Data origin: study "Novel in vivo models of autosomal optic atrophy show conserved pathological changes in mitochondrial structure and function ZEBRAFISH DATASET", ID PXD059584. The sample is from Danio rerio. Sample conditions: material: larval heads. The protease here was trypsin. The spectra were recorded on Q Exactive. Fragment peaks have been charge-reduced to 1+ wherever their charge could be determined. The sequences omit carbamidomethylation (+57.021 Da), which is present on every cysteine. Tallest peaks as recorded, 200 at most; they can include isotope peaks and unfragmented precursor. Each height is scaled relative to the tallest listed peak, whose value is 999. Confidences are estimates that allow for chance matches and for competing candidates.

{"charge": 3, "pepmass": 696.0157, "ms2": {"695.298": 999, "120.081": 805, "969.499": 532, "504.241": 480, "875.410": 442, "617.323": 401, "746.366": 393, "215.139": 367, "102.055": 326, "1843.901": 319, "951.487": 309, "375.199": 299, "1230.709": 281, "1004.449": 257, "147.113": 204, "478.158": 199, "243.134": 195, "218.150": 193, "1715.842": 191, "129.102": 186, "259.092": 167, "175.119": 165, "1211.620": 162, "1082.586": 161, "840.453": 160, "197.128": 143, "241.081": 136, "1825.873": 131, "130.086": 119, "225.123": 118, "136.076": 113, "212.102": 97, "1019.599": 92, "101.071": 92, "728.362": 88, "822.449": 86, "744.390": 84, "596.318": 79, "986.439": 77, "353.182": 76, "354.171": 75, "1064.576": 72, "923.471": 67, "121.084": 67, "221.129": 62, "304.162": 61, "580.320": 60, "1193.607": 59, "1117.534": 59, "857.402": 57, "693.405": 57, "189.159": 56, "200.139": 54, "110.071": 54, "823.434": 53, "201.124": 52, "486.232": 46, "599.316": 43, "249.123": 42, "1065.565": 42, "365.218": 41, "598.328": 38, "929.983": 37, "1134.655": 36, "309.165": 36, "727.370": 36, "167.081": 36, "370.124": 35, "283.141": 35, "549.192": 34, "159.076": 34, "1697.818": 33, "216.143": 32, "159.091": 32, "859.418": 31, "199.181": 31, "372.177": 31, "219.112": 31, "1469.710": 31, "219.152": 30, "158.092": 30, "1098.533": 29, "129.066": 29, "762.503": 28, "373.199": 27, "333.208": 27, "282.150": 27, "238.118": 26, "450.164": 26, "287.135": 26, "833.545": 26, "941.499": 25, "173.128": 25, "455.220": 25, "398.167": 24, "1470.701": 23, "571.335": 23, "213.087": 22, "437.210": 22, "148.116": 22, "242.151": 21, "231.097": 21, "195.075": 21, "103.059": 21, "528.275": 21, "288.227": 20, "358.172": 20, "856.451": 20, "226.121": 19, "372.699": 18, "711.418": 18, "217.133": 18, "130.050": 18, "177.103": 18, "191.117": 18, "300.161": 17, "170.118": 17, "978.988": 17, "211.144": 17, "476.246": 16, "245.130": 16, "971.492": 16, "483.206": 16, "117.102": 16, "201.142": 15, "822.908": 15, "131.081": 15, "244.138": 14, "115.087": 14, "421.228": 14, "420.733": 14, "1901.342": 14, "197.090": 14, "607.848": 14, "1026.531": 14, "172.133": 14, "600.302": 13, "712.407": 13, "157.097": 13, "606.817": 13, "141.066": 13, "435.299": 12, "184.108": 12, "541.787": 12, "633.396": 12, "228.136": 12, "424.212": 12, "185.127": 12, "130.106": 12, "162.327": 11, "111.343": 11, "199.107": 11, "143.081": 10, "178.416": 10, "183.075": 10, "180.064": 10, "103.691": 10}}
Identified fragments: 175.12 = y1 +R; 304.16 = y2 +E; 375.20 = y3 +A; 504.24 = y4 +E; 617.32 = y5 +L; 309.17 = y5++; 746.37 = y6 +E; 875.41 = y7 +E; 1004.45 = y8 +E; 1117.53 = y9 +L; 822.91 = y13++; 1715.84 = y14 +A; 1843.90 = y15 +Q; 978.99 = y16++ +L; 243.13 = b2 +EL; 598.33 = b5 +QAR; 711.42 = b6 +I; 840.45 = b7 +E; 420.73 = b7++; 969.50 = b8 +E; 1082.59 = b9 +L; 541.79 = b9++; 1211.62 = b10 +E; 1469.71 = b12 +EE; 158.09 = y1-NH3; 287.14 = y2-NH3; 358.17 = y3-NH3; 486.23 = y4-H2O; 599.32 = y5-H2O; 600.30 = y5-NH3; 300.16 = y5-H2O++; 728.36 = y6-H2O; 857.40 = y7-H2O; 986.44 = y8-H2O; 1697.82 = y14-H2O; 1825.87 = y15-H2O; 225.12 = b2-H2O; 353.18 = b3-H2O; 354.17 = b3-NH3; 424.21 = b4-H2O; 580.32 = b5-H2O; 693.41 = b6-H2O; 822.45 = b7-H2O; 823.43 = b7-NH3; 951.49 = b8-H2O; 476.25 = b8-H2O++; 1064.58 = b9-H2O; 1065.57 = b9-NH3; 1193.61 = b10-H2O; 102.06 = a1; 215.14 = a2; 941.50 = a8; 231.10 = int EE-CO; 241.08 = int EE-H2O; 242.15 = int LQ; 259.09 = int EE; 372.18 = int IEE; 528.28 = int RIEE; 101.07 = Imm-Q; 103.06 = a1 13C; 216.14 = a2 13C; 244.14 = b2 13C; 1470.70 = b12 13C
Candidate sequences:
1. ELQARIEELEEELEAER	low, 50%
2. ELQARIEELEEEIEAER	low, 50%